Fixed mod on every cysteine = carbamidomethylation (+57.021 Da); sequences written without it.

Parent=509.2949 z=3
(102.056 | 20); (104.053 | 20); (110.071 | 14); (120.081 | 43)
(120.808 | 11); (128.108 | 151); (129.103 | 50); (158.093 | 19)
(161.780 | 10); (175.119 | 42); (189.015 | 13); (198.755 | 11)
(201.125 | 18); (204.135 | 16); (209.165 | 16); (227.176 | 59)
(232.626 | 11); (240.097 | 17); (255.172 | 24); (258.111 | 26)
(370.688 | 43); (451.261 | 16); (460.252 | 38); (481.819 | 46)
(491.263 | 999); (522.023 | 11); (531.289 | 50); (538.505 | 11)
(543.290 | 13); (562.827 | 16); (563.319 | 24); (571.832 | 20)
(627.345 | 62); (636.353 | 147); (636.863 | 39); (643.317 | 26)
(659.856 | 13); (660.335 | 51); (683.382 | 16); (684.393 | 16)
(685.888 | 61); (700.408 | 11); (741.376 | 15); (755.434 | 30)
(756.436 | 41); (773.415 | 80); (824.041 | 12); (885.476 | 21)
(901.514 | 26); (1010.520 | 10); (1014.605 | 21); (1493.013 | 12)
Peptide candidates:
1. [Acetyl]-LVEQLKLEAGVER (prob. 90%)
Precursor error: +7.7 ppm; Explained intensity: 37%; Backbone bonds with an ion: 10 of 12; From protein: Guanine nucleotide-binding protein G(I)/G(S)/G(O) subunit gamma-10 (GNG10, P50151); Species: Homo sapiens; Precursor neutral mass: 1524.863 Da
Ions assigned:
(102.056 | 20) <immonium E>; (104.053 | 20) <?>; (110.071 | 14) <?>; (120.081 | 43) <?>
(120.808 | 11) <?>; (128.108 | 151) <a1>; (129.103 | 50) <?>; (158.093 | 19) <y1-17>
(161.780 | 10) <?>; (175.119 | 42) <y1>; (189.015 | 13) <?>; (198.755 | 11) <?>
(201.125 | 18) <?>; (204.135 | 16) <?>; (209.165 | 16) <?>; (227.176 | 59) <a2>
(232.626 | 11) <?>; (240.097 | 17) <internal EAG-18>; (255.172 | 24) <b2>; (258.111 | 26) <internal EAG>
(370.688 | 43) <?>; (451.261 | 16) <y8^2>; (460.252 | 38) <y4>; (481.819 | 46) <?>
(491.263 | 999) <?>; (522.023 | 11) <?>; (531.289 | 50) <y5>; (538.505 | 11) <?>
(543.290 | 13) <?>; (562.827 | 16) <y10-18^2>; (563.319 | 24) <y10-17^2>; (571.832 | 20) <y10^2>
(627.345 | 62) <y11-18^2>; (636.353 | 147) <y11^2>; (636.863 | 39) <?>; (643.317 | 26) <?>
(659.856 | 13) <?>; (660.335 | 51) <y6>; (683.382 | 16) <?>; (684.393 | 16) <?>
(685.888 | 61) <y12^2>; (700.408 | 11) <?>; (741.376 | 15) <?>; (755.434 | 30) <?>
(756.436 | 41) <?>; (773.415 | 80) <y7>; (824.041 | 12) <?>; (885.476 | 21) <?>
(901.514 | 26) <y8>; (1010.520 | 10) <?>; (1014.605 | 21) <y9>; (1493.013 | 12) <?>

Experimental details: Source species: Homo sapiens. Proteins were proteolysed with trypsin. MS/MS fragmentation: HCD.